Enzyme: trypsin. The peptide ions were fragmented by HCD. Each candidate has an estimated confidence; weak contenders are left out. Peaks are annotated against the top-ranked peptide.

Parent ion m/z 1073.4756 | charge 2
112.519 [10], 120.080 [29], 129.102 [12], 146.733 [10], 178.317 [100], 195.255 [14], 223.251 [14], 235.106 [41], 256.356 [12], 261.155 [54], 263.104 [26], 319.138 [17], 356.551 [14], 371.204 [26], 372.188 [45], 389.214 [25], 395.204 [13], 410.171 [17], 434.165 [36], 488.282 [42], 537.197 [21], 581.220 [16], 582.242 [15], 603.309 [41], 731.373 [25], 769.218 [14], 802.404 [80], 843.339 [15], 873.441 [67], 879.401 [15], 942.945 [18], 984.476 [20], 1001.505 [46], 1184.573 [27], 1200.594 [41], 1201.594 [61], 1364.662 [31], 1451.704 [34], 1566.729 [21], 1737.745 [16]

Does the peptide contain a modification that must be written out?
Modifications to report: none.

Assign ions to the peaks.
261.155 y_2, 389.214 y_3, 488.282 y_4, 603.309 y_5, 731.373 y_6, 802.404 y_7, 873.441 y_8, 1001.505 y_9, 1200.594 y_11, 263.104 b_2, 410.171 b_3, 129.102 y_1-H2O, 371.204 y_3-H2O, 372.188 y_3-NH3, 984.476 y_9-NH3, 235.106 a_2, 319.138 internal FGN, 434.165 internal FGND, 120.080 F immonium

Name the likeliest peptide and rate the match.
1. DFFGNDSYQAQAAQDVQNK, high